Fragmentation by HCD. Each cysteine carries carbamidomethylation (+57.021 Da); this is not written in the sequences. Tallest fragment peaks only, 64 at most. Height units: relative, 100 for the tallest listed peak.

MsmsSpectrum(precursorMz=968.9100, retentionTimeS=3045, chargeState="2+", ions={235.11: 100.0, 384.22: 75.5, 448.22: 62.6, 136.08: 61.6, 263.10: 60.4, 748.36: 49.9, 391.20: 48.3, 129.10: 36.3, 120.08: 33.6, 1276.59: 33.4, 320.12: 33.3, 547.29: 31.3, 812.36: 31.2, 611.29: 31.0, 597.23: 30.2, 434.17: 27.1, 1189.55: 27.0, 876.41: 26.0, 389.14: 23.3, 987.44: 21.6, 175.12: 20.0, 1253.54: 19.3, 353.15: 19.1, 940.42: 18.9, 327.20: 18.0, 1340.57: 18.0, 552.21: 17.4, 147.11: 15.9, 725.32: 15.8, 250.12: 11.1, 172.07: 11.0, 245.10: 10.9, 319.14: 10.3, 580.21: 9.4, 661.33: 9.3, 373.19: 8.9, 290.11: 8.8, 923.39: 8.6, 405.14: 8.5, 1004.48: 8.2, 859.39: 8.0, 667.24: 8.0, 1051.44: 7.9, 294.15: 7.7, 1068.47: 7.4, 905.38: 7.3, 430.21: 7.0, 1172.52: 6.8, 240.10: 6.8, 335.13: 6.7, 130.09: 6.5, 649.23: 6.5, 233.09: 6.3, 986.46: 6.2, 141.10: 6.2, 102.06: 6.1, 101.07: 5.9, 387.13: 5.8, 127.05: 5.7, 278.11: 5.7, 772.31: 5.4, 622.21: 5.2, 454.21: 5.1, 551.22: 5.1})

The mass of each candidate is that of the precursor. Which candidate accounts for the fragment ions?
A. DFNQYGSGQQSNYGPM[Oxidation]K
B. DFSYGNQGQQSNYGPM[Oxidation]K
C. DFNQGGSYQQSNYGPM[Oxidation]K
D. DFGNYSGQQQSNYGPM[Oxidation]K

D fits best.

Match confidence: high
Identified fragments: 235.11 a2 | 384.22 y4-CH4SO | 448.22 y4 | 136.08 imm Y | 263.10 b2 | 748.36 y7-CH4SO | 391.20 y3 | 129.10 y1-H2O | 120.08 imm F | 1276.59 y12-CH4SO | 320.12 b3 | 547.29 y5-CH4SO | 812.36 y7 | 611.29 y5 | 597.23 b5 | 434.17 b4 | 1253.54 y11 | 940.42 y8 | 327.20 y3-CH4SO | 1340.57 y12 | 147.11 y1 | 725.32 y6 | 250.12 internal NY-CO | 172.07 internal GN | 245.10 b2-H2O | 319.14 internal FGN | 580.21 b5-NH3 | 373.19 y3-H2O | 923.39 y8-NH3 | 1004.48 y9-CH4SO | 667.24 b6-NH3 | 1051.44 y9-NH3 | 294.15 y2 | 1068.47 y9 | 430.21 y4-H2O | 335.13 internal GNY | 130.09 y1-NH3 | 101.07 imm Q | 278.11 internal NY